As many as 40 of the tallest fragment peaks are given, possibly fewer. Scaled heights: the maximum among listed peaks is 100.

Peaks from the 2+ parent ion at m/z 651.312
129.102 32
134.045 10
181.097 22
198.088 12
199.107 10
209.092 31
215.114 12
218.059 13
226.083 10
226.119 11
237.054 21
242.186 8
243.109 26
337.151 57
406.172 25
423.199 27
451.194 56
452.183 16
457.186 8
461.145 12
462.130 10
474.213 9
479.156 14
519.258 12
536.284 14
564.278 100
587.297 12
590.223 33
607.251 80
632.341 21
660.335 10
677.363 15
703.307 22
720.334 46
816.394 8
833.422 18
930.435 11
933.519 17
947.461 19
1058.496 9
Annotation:
ion	m/z
b_5-18	564.278
y_5	607.251
b_3-18	337.151
b_4-18	451.194
y_6	720.334
y_5-17	590.223
b_2-18	209.092
internal QN	243.109
y_6-17	703.307
y_2	237.054
y_8	947.461
y_7	833.422
b_8-18	933.519
b_4-17	452.183
b_6-18	677.363
y_4	479.156
internal NC	218.059
y_4-18	461.145
internal QN-28	215.114
internal PQ	226.119
y_8-17	930.435
a_2	199.107
y_1	134.045
y_4-17	462.130
internal KQNC	474.213
y_9-17	1058.496
internal IK	242.186
y_7-17	816.394
Assignment: EPQNLIKQNCD
P(correct): 99%
Formula: C53H88N16O20S
Theoretical neutral mass: 1300.6082 Da
Bonds covered: 7 of 10
Species: Bos taurus
Precursor neutral mass: 1300.609 Da
Residues the ladder does not order: E1-Q3, Q8-N9

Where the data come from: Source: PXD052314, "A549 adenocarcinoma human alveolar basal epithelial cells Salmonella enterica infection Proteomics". The study's record names Escherichia coli and Homo sapiens. Sample conditions: strain: A549; material: cells. Protease digestion: not performed. Which instrument and fragmentation? Orbitrap Exploris 480 and HCD.